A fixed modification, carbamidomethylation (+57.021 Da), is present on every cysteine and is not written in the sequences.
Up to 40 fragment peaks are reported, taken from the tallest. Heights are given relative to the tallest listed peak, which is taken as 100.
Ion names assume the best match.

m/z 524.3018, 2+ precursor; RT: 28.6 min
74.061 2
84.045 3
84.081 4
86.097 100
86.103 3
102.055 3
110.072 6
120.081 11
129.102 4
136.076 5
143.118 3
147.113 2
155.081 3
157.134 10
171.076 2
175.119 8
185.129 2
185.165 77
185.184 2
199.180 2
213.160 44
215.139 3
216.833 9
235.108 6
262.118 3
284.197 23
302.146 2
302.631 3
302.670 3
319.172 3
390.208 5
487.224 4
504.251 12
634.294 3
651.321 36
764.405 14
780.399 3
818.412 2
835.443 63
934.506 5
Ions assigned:
y1	175.119
y3	319.172
y4	390.208
y5	504.251
y6	651.321
y7	764.405
y8	835.443
y9	934.506
b2	213.160
b3	284.197
y3-NH3	302.146
y5-NH3	487.224
y6-NH3	634.294
y8-NH3	818.412
a2	185.165
int AI-CO	157.134
int AI	185.129
int FN	262.118
immonium L/I	86.097
immonium F	120.081
Candidate peptides:
* IVAIFNAGSR (0.99)
Mass error: +1.7 ppm | Intensity explained: 86% | Cleavages seen: 8 of 9 | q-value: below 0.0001 | Organism: Echinococcus multilocularis

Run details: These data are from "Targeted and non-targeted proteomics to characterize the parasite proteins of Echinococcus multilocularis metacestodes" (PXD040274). organism=Echinococcus multilocularis. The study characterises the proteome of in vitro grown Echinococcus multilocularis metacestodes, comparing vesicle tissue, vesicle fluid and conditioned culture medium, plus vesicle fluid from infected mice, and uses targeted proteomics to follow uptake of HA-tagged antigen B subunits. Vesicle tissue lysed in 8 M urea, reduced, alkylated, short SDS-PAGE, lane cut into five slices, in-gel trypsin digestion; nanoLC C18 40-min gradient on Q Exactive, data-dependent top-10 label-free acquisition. The sample: material: metacestode vesicle tissue; method: nanoLC C18, Q Exactive, data-dependent label-free. The proteins were cleaved with trypsin. Dissociation method: HCD.